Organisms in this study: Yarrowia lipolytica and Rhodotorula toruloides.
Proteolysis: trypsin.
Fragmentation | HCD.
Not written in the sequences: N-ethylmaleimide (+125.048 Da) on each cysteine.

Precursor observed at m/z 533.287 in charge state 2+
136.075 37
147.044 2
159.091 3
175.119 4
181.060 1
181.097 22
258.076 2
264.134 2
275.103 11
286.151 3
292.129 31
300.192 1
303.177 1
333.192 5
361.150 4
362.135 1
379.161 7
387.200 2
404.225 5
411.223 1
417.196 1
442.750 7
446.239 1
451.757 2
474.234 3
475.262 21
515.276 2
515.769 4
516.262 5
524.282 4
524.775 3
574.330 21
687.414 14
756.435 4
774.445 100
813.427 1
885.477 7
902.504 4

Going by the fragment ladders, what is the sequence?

Precursor m/z = 533.287, charge = 2+, neutral mass = 1064.559 Da.

y ions, from the C-terminus, starting at water plus a proton (19.018):
y1 175.119: +156.101 = R
y2 303.177: +128.058 = Q
y3 404.225: +101.048 = T
y4 475.262: +71.037 = A
y5 574.330: +99.068 = V
y6 687.414: +113.084 = L/I
y7 774.445: +87.031 = S
y8 902.504: +128.059 = Q
Mass difference, last y ion to MH+: 163.06 = Y

The b ladder begins at 1.007 (a proton) and is read from the N-terminus:
b2 292.129: +291.122 = a gap that fits Q + Y (order open)
b3 379.161: +87.032 = S

Assigned peptide YQSLVATQR, theoretical mass 1064.561 Da. Telling L from I takes more than these masses.

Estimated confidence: 99%
Peak labels:
Imm-Y: 136.075
y1: 175.119
a2: 264.134
b2-NH3: 275.103
y2-NH3: 286.151
b2: 292.129
SLV internal: 300.192
y2: 303.177
b3-H2O: 361.150
b3-NH3: 362.135
b3: 379.161
y3-NH3: 387.200
y3: 404.225
y8-H2O++: 442.750
y8++: 451.757
b4-H2O: 474.234
y4: 475.262
precursor-H2O++: 524.282
precursor-NH3++: 524.775
y5: 574.330
y6: 687.414
y7-H2O: 756.435
y7: 774.445
y8-NH3: 885.477
y8: 902.504